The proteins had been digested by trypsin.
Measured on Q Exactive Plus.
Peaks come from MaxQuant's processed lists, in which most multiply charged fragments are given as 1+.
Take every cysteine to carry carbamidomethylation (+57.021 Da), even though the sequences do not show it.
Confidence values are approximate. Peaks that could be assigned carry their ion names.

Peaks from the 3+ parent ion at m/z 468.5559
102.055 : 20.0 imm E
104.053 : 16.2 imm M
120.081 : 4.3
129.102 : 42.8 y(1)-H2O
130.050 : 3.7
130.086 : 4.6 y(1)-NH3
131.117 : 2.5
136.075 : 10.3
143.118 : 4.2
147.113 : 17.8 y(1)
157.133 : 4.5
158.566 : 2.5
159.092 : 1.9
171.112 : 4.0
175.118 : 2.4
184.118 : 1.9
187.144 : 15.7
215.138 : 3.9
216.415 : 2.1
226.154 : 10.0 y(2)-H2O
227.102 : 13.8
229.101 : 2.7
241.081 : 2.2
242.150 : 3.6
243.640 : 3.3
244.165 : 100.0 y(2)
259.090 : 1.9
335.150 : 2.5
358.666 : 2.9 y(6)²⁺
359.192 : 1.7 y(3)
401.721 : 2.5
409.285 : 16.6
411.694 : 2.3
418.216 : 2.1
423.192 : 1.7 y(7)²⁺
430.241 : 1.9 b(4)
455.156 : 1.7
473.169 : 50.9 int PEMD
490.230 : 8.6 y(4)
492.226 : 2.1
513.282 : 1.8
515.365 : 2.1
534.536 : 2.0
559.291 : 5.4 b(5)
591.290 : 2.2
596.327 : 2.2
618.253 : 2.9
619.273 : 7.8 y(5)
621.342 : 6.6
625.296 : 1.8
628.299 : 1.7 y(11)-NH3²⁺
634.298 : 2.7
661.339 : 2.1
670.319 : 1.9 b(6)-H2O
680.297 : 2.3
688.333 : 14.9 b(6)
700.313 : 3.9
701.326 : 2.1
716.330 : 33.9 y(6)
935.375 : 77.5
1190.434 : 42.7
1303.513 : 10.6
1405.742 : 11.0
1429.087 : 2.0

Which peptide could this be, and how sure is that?
MKGLEEPEMDPK, very high, 99%